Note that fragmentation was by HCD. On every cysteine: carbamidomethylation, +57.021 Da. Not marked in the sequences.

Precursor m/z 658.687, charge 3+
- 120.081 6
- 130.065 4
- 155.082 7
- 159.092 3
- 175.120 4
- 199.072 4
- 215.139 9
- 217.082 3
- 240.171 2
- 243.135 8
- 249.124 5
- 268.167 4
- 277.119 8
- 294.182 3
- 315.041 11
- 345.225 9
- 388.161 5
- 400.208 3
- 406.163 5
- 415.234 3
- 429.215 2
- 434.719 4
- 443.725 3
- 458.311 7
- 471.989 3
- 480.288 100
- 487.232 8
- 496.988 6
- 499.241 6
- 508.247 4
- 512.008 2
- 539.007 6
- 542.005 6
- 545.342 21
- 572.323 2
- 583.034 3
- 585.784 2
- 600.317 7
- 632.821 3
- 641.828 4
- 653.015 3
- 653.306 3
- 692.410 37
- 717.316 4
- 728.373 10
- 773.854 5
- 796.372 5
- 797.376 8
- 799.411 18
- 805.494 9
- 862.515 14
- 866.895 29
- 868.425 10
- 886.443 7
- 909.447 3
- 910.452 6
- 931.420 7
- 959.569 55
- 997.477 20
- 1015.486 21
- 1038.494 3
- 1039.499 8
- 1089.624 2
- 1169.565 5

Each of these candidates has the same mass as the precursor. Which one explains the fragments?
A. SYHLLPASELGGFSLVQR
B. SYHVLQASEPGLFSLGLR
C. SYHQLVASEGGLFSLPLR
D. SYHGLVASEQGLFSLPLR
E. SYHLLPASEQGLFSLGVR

SYHVLQASEPGLFSLGLR, listed as B. The matched b and y ions number 2 for A, 21 for B, 11 for C, 3 for D and 2 for E.

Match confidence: 99%
Ion assignments:
mz,ion
175.12,y(1) +R
345.23,y(3) +GL
458.31,y(4) +L
545.34,y(5) +S
692.41,y(6) +F
805.49,y(7) +L
862.52,y(8) +G
959.57,y(9) +P
480.29,y(9)++
388.16,b(3) +SYH
487.23,b(4) +V
600.32,b(5) +L
728.37,b(6) +Q
799.41,b(7) +A
400.21,b(7)++
886.44,b(8) +S
443.73,b(8)++
1015.49,b(9) +E
508.25,b(9)++
1169.57,b(11) +PG
641.83,b(12)++ +L
868.43,b(8)-H2O
434.72,b(8)-H2O++
997.48,b(9)-H2O
499.24,b(9)-H2O++
632.82,b(12)-H2O++
572.32,a(5)
653.02,parent-NH3+++
155.08,int(PG)
199.07,int(SE-H2O)
217.08,int(SE)
268.17,int(PGL)
415.23,int(PGLF)
120.08,immonium F